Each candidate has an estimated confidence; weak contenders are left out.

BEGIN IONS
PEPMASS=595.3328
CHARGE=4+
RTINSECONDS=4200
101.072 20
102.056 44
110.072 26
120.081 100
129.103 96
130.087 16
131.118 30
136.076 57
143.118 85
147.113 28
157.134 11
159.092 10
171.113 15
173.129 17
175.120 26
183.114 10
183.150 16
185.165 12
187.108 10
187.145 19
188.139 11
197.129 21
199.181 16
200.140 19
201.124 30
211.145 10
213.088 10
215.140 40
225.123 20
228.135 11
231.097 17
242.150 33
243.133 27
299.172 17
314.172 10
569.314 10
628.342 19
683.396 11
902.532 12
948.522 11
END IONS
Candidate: [Carbamidomethyl]-LQLETEIEALKEELLFM[Oxidation]KK [15%]; LQLE[Carbamidomethyl]TEIEALKEELLFM[Oxidation]KK [5%]; LQLETEIE[Carbamidomethyl]ALKEELLFM[Oxidation]KK [5%]; LQLETE[Carbamidomethyl]IEALKEELLFM[Oxidation]KK [5%]
The site of the modification is ambiguous.
Interpreted peaks (top candidate): y1 147.113; y4 569.314; y5+++ 228.135; y11++ 683.396; b1 171.113; b2 299.172; y1-H2O 129.103; y1-NH3 130.087; a1 143.118; internal-IEA 314.172; Q immonium 101.072; E immonium 102.056; F immonium 120.081

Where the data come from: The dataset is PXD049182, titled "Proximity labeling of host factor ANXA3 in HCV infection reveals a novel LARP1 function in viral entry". SILAC-labeled Huh7.5 cells, biotin labeling, streptavidin pull-down of mixed light/heavy lysates, SDS-PAGE and in-gel trypsin digestion; nanoAcquity C18 60 min gradient, Q Exactive DDA top15 HCD. The sample: organism: Homo sapiens; hepatitis C virus; strain: Huh7.5; material: cell lysate streptavidin pull-down; extract: biotinylated proteins, streptavidin enrichment, in-gel trypsin digest. Proteins were proteolysed with trypsin. Setup: Q Exactive, HCD.